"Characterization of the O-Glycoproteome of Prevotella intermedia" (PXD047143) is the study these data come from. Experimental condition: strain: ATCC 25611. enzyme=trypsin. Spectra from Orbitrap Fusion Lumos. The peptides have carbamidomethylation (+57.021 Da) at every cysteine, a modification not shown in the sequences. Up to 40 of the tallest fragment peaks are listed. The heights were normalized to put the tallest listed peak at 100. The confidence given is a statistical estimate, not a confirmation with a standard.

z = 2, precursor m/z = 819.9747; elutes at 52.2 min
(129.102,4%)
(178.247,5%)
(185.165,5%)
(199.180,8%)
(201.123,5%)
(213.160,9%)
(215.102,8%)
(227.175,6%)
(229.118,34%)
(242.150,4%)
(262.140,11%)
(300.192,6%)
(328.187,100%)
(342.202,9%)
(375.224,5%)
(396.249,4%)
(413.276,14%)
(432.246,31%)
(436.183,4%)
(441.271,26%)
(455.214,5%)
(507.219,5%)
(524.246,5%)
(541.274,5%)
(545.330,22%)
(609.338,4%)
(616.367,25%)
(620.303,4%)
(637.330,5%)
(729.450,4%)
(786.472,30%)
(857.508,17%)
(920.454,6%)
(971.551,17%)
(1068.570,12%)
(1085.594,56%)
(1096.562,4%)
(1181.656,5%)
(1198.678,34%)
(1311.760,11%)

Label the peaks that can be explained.
- y2 +DK, 262.140
- y3 +L, 375.224
- y4 +G, 432.246
- y5 +L, 545.330
- y6 +A, 616.367
- y7 +L, 729.450
- y8 +G, 786.472
- y9 +A, 857.508
- y10 +N, 971.551
- y11 +N, 1085.594
- y12 +I, 1198.678
- y13 +L, 1311.760
- b2 +ID, 229.118
- b3 +V, 328.187
- b4 +L, 441.271
- y1-H2O, 129.102
- y11-NH3, 1068.570
- y12-NH3, 1181.656
- a2, 201.123
- a3, 300.192
- a4, 413.276
- VL-CO internal, 185.165
- LI-CO internal, 199.180
- VL internal, 213.160
- DV internal, 215.102
- LI internal, 227.175
- AGL internal, 242.150

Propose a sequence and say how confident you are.
  IDVLINNAGLALGLDK [0.99]

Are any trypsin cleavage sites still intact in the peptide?
None were missed.

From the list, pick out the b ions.
b2, b3 and b4.